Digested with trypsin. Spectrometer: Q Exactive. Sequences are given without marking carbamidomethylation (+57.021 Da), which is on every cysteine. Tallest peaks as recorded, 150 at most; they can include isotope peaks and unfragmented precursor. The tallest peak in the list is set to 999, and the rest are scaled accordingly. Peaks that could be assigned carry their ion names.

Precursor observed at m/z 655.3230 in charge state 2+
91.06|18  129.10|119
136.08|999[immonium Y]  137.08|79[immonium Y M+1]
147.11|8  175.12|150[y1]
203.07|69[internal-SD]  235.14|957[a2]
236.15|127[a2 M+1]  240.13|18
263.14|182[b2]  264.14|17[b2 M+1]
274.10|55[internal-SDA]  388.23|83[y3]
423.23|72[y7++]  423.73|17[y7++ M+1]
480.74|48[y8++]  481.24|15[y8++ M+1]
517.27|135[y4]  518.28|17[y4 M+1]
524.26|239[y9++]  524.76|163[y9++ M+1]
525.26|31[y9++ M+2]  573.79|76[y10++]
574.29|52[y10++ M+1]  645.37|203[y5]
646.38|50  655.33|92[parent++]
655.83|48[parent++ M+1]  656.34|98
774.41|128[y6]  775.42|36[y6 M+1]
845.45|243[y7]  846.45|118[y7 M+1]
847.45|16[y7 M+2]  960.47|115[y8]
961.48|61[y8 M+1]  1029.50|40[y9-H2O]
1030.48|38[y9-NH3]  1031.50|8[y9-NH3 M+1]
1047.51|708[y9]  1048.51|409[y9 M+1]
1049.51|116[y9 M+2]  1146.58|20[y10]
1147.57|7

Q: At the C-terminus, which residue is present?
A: Arginine, R.

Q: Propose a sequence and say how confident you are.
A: YVSDAEKENVR
Confidence: 99%
Alternative assignments: none

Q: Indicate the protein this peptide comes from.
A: Heat shock 70-related protein 1, mitochondrial (LMXM_29_2490, E9B121), residues 575 to 585; the same sequence is also encoded elsewhere (other genes: 2).

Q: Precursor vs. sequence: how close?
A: +0.3 ppm, based on a calculated m/z of 655.3228.

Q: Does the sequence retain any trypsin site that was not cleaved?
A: The count is 1, after K7.

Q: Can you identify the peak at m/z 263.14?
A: The peak at m/z 263.14 belongs to b2, i.e. the first 2 residues (YV), charge 1+.